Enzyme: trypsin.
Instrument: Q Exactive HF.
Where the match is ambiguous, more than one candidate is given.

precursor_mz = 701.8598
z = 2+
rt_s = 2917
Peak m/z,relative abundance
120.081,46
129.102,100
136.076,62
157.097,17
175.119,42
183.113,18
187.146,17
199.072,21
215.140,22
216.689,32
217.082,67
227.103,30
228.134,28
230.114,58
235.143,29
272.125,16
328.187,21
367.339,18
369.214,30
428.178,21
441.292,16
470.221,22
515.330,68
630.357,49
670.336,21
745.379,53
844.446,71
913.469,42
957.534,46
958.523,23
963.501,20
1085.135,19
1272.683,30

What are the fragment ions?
{"175.119": "y1 +R", "515.330": "y4 +LNI", "630.357": "y5 +D", "745.379": "y6 +D", "844.446": "y7 +V", "957.534": "y8 +I", "217.082": "b2 +TD", "199.072": "b2-H2O", "428.178": "b4-H2O", "328.187": "int IVD"}

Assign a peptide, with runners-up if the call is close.
TDTQIVDDLNIR [99%]